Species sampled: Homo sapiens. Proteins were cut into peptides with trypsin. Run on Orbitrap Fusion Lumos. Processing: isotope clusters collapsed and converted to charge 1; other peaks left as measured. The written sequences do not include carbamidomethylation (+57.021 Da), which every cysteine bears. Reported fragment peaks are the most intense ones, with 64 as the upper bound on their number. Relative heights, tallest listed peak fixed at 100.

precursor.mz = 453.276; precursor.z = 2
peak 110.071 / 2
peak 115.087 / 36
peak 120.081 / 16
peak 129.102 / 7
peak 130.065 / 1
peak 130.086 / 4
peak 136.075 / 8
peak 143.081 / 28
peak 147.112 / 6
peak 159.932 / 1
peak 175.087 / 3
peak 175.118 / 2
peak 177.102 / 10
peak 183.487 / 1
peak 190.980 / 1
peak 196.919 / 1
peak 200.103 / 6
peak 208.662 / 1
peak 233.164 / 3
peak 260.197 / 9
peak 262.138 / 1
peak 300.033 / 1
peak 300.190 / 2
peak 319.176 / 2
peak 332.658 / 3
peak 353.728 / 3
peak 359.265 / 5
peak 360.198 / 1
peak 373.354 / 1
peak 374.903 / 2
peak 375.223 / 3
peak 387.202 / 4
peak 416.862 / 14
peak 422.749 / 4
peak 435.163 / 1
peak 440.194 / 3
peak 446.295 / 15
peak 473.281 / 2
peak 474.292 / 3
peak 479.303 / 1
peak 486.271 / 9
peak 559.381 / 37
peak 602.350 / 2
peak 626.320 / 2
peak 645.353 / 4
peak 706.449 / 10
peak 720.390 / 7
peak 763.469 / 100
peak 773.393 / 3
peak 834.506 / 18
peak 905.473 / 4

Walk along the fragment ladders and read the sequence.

Precursor record: m/z 453.276 | charge 2+ | neutral mass 904.537 Da.

Beginning at water plus a proton (19.018), read the y ions from the C-terminus:
y1 147.112: +128.094 = K
y2 260.197: +113.085 = L/I
y3 359.265: +99.068 = V
y4 446.295: +87.030 = S
y5 559.381: +113.086 = L/I
y6 706.449: +147.068 = F
y7 763.469: +57.020 = G
y8 834.506: +71.037 = A
Spacing between the final y ion and MH+: 71.04 = A

With a proton (1.007) as the starting point, the b ladder from the N-terminus reads:
b2 143.081: +142.074 = maybe A + A
b3 200.103: +57.022 = G

AAGFISVLK is the matched peptide, and its calculated mass is 904.538 Da. The ladders do not distinguish L from I.

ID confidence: very strong
Explained peaks: a2 at 115.087; Imm-F at 120.081; y1-H2O at 129.102; y1-NH3 at 130.086; b2 at 143.081; y1 at 147.112; b3 at 200.103; y2 at 260.197; internal ISV at 300.190; y6²⁺ at 353.728; y3 at 359.265; y4 at 446.295; y5 at 559.381; y6 at 706.449; y7 at 763.469; y8 at 834.506